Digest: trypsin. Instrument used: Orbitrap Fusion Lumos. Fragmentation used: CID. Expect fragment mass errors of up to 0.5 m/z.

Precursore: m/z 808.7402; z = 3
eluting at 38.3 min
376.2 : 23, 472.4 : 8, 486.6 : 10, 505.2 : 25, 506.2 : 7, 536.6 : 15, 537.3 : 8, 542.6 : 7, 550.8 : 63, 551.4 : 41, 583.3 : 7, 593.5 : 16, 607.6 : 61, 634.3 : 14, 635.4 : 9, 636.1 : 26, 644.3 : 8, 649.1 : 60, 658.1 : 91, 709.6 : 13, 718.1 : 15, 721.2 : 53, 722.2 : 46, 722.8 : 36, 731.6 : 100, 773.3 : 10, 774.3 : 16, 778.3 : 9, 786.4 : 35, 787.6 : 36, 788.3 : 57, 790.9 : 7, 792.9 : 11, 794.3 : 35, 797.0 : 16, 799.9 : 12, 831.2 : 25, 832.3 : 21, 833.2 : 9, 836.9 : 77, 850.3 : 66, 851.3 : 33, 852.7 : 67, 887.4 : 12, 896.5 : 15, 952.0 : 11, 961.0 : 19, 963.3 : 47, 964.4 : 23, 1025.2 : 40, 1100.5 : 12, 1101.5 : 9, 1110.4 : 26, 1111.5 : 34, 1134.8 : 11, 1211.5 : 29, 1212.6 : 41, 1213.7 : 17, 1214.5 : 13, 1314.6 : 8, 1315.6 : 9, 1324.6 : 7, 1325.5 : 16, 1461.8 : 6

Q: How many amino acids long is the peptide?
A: Residues: 19.

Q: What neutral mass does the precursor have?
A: 2423.199 Da, which is the difference m/z − 1.00728 multiplied by 3.

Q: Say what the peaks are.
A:
376.2  y(4)
505.2  y(5) +E
634.3  y(6) +E
721.2  y(7) +S
850.3  y(8) +E
1110.4  y(10) +FI
1211.5  y(11) +T
1324.6  y(12) +I
1100.5  b(7)
550.8  b(7)(2+)
607.6  b(8)(2+) +I
1314.6  b(9) +T
658.1  b(9)(2+)
1461.8  b(10) +F
731.6  b(10)(2+)
788.3  b(11)(2+) +I
852.7  b(12)(2+) +E
1025.2  b(15)(2+) +SEE
583.3  b(3)-NH3
887.4  b(13)-NH3(2+) or b(13)-H2O(2+)
963.3  y(9) or y(17)(2+)
506.2  y(5) M+1
851.3  y(8) M+1
1101.5  b(7) M+1

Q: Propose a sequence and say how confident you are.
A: (tmt)-RLTPNC(cam)EITFIESEEGSGR - 0.99

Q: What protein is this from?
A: Hexokinase-4 (Gck, P52792), residues 429 to 447.